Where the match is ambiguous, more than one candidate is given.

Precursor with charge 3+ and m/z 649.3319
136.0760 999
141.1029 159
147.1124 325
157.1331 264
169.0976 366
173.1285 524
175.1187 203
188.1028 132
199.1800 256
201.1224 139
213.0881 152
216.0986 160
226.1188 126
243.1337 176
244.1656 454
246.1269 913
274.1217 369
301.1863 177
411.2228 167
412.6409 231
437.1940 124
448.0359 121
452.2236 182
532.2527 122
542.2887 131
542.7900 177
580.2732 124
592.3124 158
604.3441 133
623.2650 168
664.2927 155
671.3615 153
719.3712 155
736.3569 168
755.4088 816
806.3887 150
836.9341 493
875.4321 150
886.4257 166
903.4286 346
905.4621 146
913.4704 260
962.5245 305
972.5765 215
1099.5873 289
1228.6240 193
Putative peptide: C(+71.04)VYPAIEHGTIVSGFGPK, almost certain, 99%
Formula: C89H136N22O25S | Monoisotopic mass: 1944.9768 Da | Intensity explained: 55% | Bond coverage: 10 of 17 | Protein match: Membrane cofactor protein (CD46, Q6VE48) | Location: 237-254 | Protein's organism: Bos taurus | Precursor neutral mass: 1944.974 Da
Labelled peaks:
136.0760	immonium Y
141.1029	int(PA-CO)
147.1124	y(1)+
169.0976	int(PA)
243.1337	int(IE)
244.1656	y(2)+
246.1269	a(2)+
274.1217	b(2)+
301.1863	y(3)+
411.2228	int(PAIE)
592.3124	y(6)+
671.3615	y(13)++
755.4088	y(15)++
836.9341	y(16)++
962.5245	y(10)+
1099.5873	y(11)+
1228.6240	y(12)+

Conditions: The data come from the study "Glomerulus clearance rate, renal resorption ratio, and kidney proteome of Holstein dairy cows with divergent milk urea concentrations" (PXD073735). The sample derives from Bos taurus. Cleavage enzyme: trypsin. MS used: Q Exactive HF.